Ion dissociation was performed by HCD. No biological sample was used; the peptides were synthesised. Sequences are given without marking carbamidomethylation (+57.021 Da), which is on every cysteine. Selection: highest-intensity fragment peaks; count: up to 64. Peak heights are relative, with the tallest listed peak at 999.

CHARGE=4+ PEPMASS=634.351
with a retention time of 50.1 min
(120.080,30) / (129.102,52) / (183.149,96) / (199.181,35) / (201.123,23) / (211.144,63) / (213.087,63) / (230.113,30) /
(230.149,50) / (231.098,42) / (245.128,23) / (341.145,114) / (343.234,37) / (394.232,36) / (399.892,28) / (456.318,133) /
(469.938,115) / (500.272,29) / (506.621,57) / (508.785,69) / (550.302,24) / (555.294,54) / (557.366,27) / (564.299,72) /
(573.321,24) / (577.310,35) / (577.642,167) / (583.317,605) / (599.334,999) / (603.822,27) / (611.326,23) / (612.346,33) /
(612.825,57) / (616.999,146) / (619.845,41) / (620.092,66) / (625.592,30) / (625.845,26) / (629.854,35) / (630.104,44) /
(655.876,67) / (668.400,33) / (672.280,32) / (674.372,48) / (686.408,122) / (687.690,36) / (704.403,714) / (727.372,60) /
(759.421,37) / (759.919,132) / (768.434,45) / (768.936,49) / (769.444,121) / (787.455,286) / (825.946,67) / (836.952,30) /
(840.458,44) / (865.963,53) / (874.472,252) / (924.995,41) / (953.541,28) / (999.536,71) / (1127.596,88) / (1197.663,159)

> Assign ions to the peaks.
612.346 is y5 | 727.372 is y6 +D | 840.458 is y7 +I | 953.541 is y8 +L | 1197.663 is y10 +PF | 599.334 is y10 2+ | 399.892 is y10 3+ | 655.876 is y11 2+ +I | 704.403 is y12 2+ +P | 469.938 is y12 3+ | 768.434 is y13 2+ +Q | 825.946 is y14 2+ +D | 874.472 is y15 2+ +P | 583.317 is y15 3+ | 924.995 is y16 2+ +T | 616.999 is y16 3+ | 230.149 is b2 +TK | 343.234 is b3 +L | 456.318 is b4 +I | 557.366 is b5 +T | 686.408 is b6 +E | 787.455 is b7 +T | 394.232 is b7 2+ | 999.536 is b9 +PD | 500.272 is b9 2+ | 1127.596 is b10 +Q | 564.299 is b10 2+ | 612.825 is b11 2+ +P | 129.102 is y1-H2O | 759.421 is y13-H2O 2+ | 759.919 is y13-NH3 2+ | 865.963 is y15-NH3 2+ | 668.400 is b6-H2O | 769.444 is b7-H2O | 555.294 is b10-H2O 2+ | 603.822 is b11-H2O 2+ | 629.854 is prec-H2O 4+ | 183.149 is PI-CO internal | 211.144 is PI internal | 213.087 is PD internal | 231.098 is TE internal | 245.128 is PF internal | 341.145 is PDQ internal | 120.080 is F immonium | 630.104 is prec-H2O 4+ M+1 | 768.936 is y13 2+ M+1

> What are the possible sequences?
TKLITETPDQPIPFLIDHLQSK (confidence 99%)

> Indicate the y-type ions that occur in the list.
y5, y6, y7, y8, y10, y11, y12, y13, y14, y15 and y16.

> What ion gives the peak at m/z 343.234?
The peak at m/z 343.234 is b3: the first 3 residues (TKL), charge 1+.

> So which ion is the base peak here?
Assignment for m/z 599.334: y10 2+, i.e. the last 10 residues (PFLIDHLQSK), charge 2+.